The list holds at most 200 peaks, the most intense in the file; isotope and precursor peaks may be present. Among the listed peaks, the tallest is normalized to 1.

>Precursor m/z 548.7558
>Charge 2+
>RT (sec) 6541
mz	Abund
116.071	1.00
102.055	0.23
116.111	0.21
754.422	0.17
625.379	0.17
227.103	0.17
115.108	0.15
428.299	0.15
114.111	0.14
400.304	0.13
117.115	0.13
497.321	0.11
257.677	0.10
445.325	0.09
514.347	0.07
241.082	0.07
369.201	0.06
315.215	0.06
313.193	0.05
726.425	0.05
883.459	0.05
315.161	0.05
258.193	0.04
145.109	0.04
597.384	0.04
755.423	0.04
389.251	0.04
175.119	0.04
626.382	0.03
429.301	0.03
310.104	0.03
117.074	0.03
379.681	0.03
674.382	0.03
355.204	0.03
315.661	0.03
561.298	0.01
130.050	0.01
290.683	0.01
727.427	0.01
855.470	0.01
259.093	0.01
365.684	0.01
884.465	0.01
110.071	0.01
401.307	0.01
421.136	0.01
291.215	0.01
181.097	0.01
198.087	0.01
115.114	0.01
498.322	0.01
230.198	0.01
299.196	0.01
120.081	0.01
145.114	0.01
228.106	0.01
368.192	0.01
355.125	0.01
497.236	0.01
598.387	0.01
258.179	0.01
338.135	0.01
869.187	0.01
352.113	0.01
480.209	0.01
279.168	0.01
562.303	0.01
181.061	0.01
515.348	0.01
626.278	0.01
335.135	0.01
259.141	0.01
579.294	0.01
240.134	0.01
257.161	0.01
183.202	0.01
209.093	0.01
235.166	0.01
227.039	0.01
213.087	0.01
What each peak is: 258.193 -> b1 +(+144.10)-L | 315.215 -> b2 +G | 428.299 -> b3 +L | 227.103 -> y2-H2O | 497.321 -> b4-H3PO4 | 625.379 -> b5-H3PO4 | 754.422 -> b6-H3PO4 | 883.459 -> b7-H3PO4 | 230.198 -> a1 | 400.304 -> a3 | 241.082 -> internal-EE-H2O | 259.093 -> internal-EE | 102.055 -> imm E | 145.109 -> cleaved tag | 114.111 -> tag reporter | 115.108 -> tag reporter | 115.114 -> tag reporter | 116.111 -> tag reporter | 117.115 -> tag reporter | 228.106 -> y2-H2O iso1 | 401.307 -> a3 iso1 | 429.301 -> b3 iso1 | 498.322 -> b4-H3PO4 iso1 | 626.382 -> b5-H3PO4 iso1 | 755.423 -> b6-H3PO4 iso1 | 884.465 -> b7-H3PO4 iso1
Proposed peptides:
1. (+144.10)-LGLS(+79.97)QEEP [99%]
Mods: an iTRAQ 4-plex tag on the N-terminus and phosphorylation on S4
Precursor error: -0.1 ppm
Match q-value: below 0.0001
Source protein: Maspardin (Spg21, Q9CQC8)
Organism: Mus musculus
Observed mass: 1095.497 Da

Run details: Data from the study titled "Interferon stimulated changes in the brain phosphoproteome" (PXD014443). Organism: Mus musculus. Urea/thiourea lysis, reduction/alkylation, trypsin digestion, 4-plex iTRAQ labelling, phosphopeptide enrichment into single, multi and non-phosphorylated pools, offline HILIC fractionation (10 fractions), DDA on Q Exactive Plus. Experimental condition: material: primary astrocytes; extract: singly phosphorylated peptides; fraction: 2. Proteins were digested with trypsin.